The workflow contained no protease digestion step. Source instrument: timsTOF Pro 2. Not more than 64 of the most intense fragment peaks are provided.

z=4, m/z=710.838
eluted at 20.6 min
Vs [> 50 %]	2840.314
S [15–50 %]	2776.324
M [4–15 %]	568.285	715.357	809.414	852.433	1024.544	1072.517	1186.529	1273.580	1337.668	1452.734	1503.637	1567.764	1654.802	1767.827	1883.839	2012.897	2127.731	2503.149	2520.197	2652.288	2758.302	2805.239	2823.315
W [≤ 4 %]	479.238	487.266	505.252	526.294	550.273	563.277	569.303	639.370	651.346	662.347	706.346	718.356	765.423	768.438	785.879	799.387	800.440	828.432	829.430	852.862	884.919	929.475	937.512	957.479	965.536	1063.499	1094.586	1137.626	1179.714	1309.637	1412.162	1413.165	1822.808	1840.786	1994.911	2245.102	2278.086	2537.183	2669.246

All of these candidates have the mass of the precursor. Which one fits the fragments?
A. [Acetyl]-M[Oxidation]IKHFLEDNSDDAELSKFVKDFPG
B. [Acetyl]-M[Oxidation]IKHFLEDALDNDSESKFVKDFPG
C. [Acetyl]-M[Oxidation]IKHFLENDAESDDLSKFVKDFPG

Option A. For the b and y ions, the match counts are 24 for A, 16 for B and 18 for C.

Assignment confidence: 0.98
Assigned peaks: b7++ (479.238); b4-H2O (550.273); y5 (563.277); b4 (568.285); y10++ (569.303); y6 (662.347); prec-H2O++++ (706.346); b5 (715.357); y13-NH3++ (718.356); a6 (800.440); y7 (809.414); b6 (828.432); y16++ (884.919); a7 (929.475); y8 (937.512); b7 (957.479); y9 (1024.544); y19++ (1063.499); b8 (1072.517); y10 (1137.626); b9 (1186.529); b10 (1273.580); y13 (1452.734); b12 (1503.637); y14 (1567.764); y15 (1654.802); y17 (1883.839); y18-H2O (1994.911); y18 (2012.897); b19 (2278.086); b21-H2O (2503.149); y22-H2O (2520.197); prec (2840.314)